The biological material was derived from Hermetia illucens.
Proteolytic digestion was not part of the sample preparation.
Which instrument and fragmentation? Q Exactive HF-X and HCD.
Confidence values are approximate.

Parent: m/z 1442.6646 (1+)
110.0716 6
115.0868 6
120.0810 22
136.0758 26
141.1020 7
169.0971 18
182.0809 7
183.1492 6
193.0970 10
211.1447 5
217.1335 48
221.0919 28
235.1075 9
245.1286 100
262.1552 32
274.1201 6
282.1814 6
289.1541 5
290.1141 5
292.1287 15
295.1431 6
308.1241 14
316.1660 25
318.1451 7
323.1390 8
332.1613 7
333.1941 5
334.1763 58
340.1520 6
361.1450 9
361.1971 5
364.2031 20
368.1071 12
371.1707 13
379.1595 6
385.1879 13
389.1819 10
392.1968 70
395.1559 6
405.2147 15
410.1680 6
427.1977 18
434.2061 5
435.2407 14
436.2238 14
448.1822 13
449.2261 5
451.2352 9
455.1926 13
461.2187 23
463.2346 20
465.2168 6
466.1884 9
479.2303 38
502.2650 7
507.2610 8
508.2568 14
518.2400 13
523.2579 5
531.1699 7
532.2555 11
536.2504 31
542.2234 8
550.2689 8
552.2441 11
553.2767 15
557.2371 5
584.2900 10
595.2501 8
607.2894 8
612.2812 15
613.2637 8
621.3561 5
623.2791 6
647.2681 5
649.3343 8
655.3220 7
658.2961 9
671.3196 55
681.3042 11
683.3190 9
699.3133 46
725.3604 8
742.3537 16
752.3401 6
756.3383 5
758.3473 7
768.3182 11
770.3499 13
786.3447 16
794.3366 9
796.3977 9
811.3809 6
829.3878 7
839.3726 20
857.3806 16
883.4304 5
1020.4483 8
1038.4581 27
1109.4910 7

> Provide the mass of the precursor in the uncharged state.
1441.657 Da = 1 × (m/z − 1.00728).

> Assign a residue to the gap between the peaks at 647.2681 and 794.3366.
Gap: 147.0685 | Match: phenylalanine (F) | Residue mass: 147.0684

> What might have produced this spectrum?
GYIAPFFSGYSAY 99%

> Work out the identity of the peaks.
182.0809	y(1)
340.1520	y(3)
647.2681	y(6)
794.3366	y(7)
1038.4581	y(9)
1109.4910	y(10)
221.0919	b(2)
334.1763	b(3)
405.2147	b(4)
502.2650	b(5)
649.3343	b(6)
796.3977	b(7)
883.4304	b(8)
235.1075	y(2)-H2O
1020.4483	y(9)-H2O
193.0970	a(2)
120.0810	imm(F)
136.0758	imm(Y)